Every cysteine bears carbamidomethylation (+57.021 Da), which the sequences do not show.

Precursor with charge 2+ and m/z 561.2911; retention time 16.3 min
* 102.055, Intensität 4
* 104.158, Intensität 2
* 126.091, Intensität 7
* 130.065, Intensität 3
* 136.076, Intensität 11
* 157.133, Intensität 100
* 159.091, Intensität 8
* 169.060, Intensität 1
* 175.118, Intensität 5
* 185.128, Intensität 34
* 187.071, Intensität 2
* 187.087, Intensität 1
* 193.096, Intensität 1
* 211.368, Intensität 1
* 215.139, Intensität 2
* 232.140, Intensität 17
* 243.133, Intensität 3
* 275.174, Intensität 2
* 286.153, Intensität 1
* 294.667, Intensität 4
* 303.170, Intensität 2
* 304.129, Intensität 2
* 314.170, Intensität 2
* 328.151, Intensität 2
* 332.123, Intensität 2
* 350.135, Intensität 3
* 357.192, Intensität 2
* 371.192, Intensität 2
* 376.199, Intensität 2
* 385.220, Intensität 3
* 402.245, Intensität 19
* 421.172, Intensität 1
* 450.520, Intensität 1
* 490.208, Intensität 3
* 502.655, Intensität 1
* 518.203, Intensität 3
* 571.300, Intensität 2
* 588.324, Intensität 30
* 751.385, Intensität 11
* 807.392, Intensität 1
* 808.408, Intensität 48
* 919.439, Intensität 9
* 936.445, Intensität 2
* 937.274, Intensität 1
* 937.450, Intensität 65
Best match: AIEGYWK(+42.01)GR - 99%
Mods: acetylation on K7
Elemental formula: C52H76N14O14
Theoretical neutral mass: 1120.5665 Da
Matched intensity: 93%
Bond coverage: 7 of 8
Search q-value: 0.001
Source protein: 5-methyltetrahydropteroyltriglutamate--homocysteine methyltransferase (metE, Q93J59)
Position in protein: 29-37
Order not shown by the fragments: A1-I2
Marked peaks: 102.06: E immonium | 126.09: K(ac)-NH3 immonium | 136.08: Y immonium | 157.13: a2 | 159.09: W immonium | 169.06: EG-H2O internal | 175.12: y1 | 185.13: b2 | 187.07: EG internal | 215.14: IE-CO internal | 232.14: y2 | 243.13: IE internal | 286.15: y4-NH3++ | 294.67: y4++ | 314.17: b3 | 332.12: EGY-H2O internal | 350.14: EGY internal | 357.19: WK(+42.01) internal | 371.19: b4 | 376.20: y5++ | 385.22: y3-NH3 | 402.25: y3 | 571.30: y4-NH3 | 588.32: y4 | 751.39: y5 | 808.41: y6 | 919.44: y7-H2O | 937.45: y7

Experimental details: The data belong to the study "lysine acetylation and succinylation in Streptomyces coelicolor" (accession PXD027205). Origin (species): Streptomyces coelicolor. The sample: strain: M145; material: mycelium cells; medium: TSB with 50 mM glucose; time: log phase, 2 days. The digesting enzyme was trypsin. MS/MS on Q Exactive HF-X, fragmentation by HCD.